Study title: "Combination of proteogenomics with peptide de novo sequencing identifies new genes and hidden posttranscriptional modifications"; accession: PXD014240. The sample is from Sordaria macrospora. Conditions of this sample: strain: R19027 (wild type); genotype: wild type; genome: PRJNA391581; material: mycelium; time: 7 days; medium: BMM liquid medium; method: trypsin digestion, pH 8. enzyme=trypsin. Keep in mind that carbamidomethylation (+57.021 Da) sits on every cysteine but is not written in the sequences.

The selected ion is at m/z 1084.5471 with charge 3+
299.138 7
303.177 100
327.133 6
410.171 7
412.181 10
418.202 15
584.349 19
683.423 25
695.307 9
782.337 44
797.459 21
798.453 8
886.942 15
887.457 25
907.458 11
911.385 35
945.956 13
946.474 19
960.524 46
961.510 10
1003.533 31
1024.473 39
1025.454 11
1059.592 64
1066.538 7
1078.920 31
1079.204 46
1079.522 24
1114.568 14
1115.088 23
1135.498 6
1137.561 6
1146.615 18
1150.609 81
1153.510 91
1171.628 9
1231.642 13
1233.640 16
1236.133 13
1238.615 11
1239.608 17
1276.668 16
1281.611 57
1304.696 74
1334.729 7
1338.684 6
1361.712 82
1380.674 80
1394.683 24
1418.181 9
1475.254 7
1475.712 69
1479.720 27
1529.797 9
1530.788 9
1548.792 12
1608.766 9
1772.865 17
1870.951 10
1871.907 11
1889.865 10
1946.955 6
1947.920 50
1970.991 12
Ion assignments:
- y3, 303.177
- PANE internal, 412.181
- y4, 418.202
- b6, 584.349
- b7, 683.423
- y6, 695.307
- y7, 782.337
- b8, 797.459
- b18++, 886.942
- y8, 911.385
- y17++, 945.956
- b9, 960.524
- y9, 1024.473
- b10, 1059.592
- b22++, 1114.568
- y10-H2O, 1135.498
- y22-H2O++, 1137.561
- b11, 1146.615
- y10, 1153.510
- b12, 1233.640
- y11, 1281.611
- b13, 1304.696
- b14, 1361.712
- y12, 1380.674
- b28++, 1475.254
- y28-NH3++, 1475.712
- y13, 1479.720
- b16, 1529.797
- b16 13C, 1530.788
- y14, 1608.766
- b18, 1772.865
- y18, 1947.920
- b20, 1970.991
Peptide call: RGASVIVNYVSSAGPANEVVKEIESYNN[+0.9840]GAR
Reliability: 95%
Elemental formula: C139H223N41O49 | Theoretical neutral mass: 3250.6218 Da | Precursor error: -0.7 ppm | Cleavages seen: 21 of 30 | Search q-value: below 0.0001